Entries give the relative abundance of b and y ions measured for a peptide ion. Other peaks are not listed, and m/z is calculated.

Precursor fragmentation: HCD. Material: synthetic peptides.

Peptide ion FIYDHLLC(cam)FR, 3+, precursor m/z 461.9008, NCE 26
175.119:2 = y(1), 261.160:14 = b(2), 322.187:2 = y(2), 338.658:1 = b(5)++, 354.697:1 = y(5)++
423.226:25 = y(6)++, 424.223:2 = b(3), 480.740:9 = y(7)++, 482.218:6 = y(3), 562.271:100 = y(8)++
595.302:15 = y(4), 618.813:26 = y(9)++, 676.309:1 = b(5), 708.386:10 = y(5), 845.445:3 = y(6)
960.472:1 = y(7)

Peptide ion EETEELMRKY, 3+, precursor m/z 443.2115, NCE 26
182.081:3 = y(1), 233.642:1 = y(3)++, 259.092:4 = b(2), 299.163:4 = y(4)++, 310.176:1 = y(2)
355.705:11 = y(5)++, 360.140:3 = b(3), 420.226:24 = y(6)++, 466.277:2 = y(3), 484.747:34 = y(7)++
535.271:100 = y(8)++, 573.777:1 = b(9)++, 597.318:7 = y(4), 599.792:6 = y(9)++, 710.402:6 = y(5)
839.444:8 = y(6), 968.487:1 = y(7)

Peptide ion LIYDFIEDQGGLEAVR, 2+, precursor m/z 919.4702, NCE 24
175.119:17 = y(1), 227.175:41 = b(2), 274.187:11 = y(2), 345.224:22 = y(3), 390.239:8 = b(3)
474.267:17 = y(4), 505.266:21 = b(4), 537.265:1 = y(10)++, 587.351:6 = y(5), 593.807:2 = y(11)++
644.373:15 = y(6), 652.334:40 = b(5), 667.341:7 = y(12)++, 701.394:44 = y(7), 724.854:1 = y(13)++
765.418:17 = b(6), 806.386:27 = y(14)++, 829.453:26 = y(8), 862.928:2 = y(15)++, 894.461:7 = b(7)
944.480:48 = y(9), 1009.488:6 = b(8), 1073.522:100 = y(10), 1137.546:5 = b(9), 1186.606:48 = y(11)
1194.568:3 = b(10), 1251.589:3 = b(11), 1333.675:21 = y(12), 1364.673:2 = b(12), 1448.702:23 = y(13)
1493.716:2 = b(13), 1564.753:1 = b(14), 1611.765:23 = y(14), 1663.821:1 = b(15), 1724.849:1 = y(15)

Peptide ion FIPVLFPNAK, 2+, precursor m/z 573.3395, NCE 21
147.113:1 = y(1), 218.150:1 = y(2), 261.160:6 = b(2), 358.213:1 = b(3), 394.737:1 = y(7)++
429.246:1 = y(4), 443.263:100 = y(8)++, 457.281:1 = b(4), 499.805:1 = y(9)++, 570.365:1 = b(5)
576.314:2 = y(5), 689.398:4 = y(6), 717.433:1 = b(6), 788.466:1 = y(7), 885.519:13 = y(8)
999.566:1 = b(9)

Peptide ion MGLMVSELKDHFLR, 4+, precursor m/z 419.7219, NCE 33
175.119:23 = y(1), 189.069:15 = b(2), 218.139:1 = y(3)++, 286.669:6 = y(4)++, 288.203:15 = y(2)
302.153:32 = b(3), 310.184:1 = y(7)+++, 344.182:3 = y(5)++, 382.208:3 = y(9)+++, 408.230:27 = y(6)++
433.194:2 = b(4), 435.271:24 = y(3), 464.772:41 = y(7)++, 529.293:10 = y(8)++, 572.330:62 = y(4)
572.809:100 = y(9)++, 622.343:45 = y(10)++, 687.357:57 = y(5), 687.864:29 = y(11)++, 815.452:36 = y(6)
928.536:18 = y(7), 1057.579:5 = y(8), 1144.611:17 = y(9), 1243.679:2 = y(10)

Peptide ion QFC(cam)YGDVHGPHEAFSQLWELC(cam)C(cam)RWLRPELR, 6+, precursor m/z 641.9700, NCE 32
175.119:8 = y(1), 276.134:6 = b(2), 288.203:25 = y(2), 433.517:1 = b(11)+++, 436.165:2 = b(3)
482.580:1 = y(10)+++, 485.285:1 = y(7)++, 514.298:4 = y(4), 520.275:18 = y(11)+++, 563.289:35 = y(12)+++
578.244:1 = b(15)+++, 625.315:100 = y(13)+++, 643.351:1 = y(9)++, 649.772:1 = b(11)++, 663.010:44 = y(14)+++
705.696:9 = y(15)+++, 723.366:5 = y(10)++, 734.707:23 = y(16)+++, 779.908:2 = y(11)++, 783.730:12 = y(17)+++
801.360:2 = b(20)+++, 807.409:9 = y(18)+++, 844.430:2 = y(12)++, 850.423:7 = y(19)+++, 866.862:3 = b(15)++
928.460:2 = y(21)+++, 937.469:2 = y(13)++, 947.467:3 = y(22)+++

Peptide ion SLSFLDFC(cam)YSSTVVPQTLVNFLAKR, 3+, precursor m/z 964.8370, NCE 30
175.119:17 = y(1), 201.123:43 = b(2), 288.155:24 = b(3), 303.214:4 = y(2), 374.251:8 = y(3)
435.224:10 = b(4), 487.335:4 = y(4), 548.308:7 = b(5), 634.404:4 = y(5), 643.883:61 = y(11)++
663.335:9 = b(6), 693.417:7 = y(12)++, 748.446:11 = y(6), 847.515:13 = y(7), 880.507:7 = y(16)++
960.599:8 = y(8), 962.039:6 = y(17)++, 1042.054:5 = y(18)++, 1061.647:14 = y(9), 1115.588:6 = y(19)++
1286.758:100 = y(11), 1385.826:18 = y(12), 1484.895:5 = y(13)

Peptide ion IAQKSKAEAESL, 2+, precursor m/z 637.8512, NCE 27
132.102:14 = y(1), 185.128:44 = b(2), 219.134:72 = y(2), 313.187:35 = b(3), 348.177:11 = y(3)
419.214:9 = y(4), 428.748:4 = b(8)++, 441.282:12 = b(4), 464.267:9 = b(9)++, 528.314:6 = b(5)
528.788:81 = b(10)++, 545.791:47 = y(10)++, 548.256:5 = y(5), 572.304:92 = b(11)++, 581.309:100 = y(11)++
656.409:12 = b(6), 727.446:15 = b(7), 747.388:13 = y(7), 834.420:61 = y(8), 856.489:30 = b(8)
927.526:32 = b(9), 962.515:60 = y(9), 1056.568:49 = b(10), 1090.574:24 = y(10), 1143.600:9 = b(11)
1161.611:9 = y(11)

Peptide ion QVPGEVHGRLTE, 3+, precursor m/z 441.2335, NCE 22
148.060:1 = y(1), 228.134:7 = b(2), 249.108:1 = y(2), 356.690:3 = y(6)++, 406.225:4 = y(7)++
470.746:1 = y(8)++, 499.257:5 = y(9)++, 518.293:1 = y(4), 547.783:100 = y(10)++, 575.315:4 = y(5)
597.317:1 = y(11)++, 712.374:4 = y(6), 811.442:1 = y(7), 940.485:1 = y(8), 997.506:1 = y(9)

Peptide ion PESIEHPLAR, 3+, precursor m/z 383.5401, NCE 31
175.119:17 = y(1), 227.103:13 = b(2), 228.650:32 = y(4)++, 246.156:9 = y(2), 297.180:12 = y(5)++
314.135:10 = b(3), 347.164:3 = b(6)++, 359.240:17 = y(3), 361.701:4 = y(6)++, 418.243:4 = y(7)++
427.219:4 = b(4), 456.293:100 = y(4), 461.759:16 = y(8)++, 526.280:7 = y(9)++, 556.261:8 = b(5)
593.352:21 = y(5), 722.394:16 = y(6), 835.478:2 = y(7), 922.510:2 = y(8)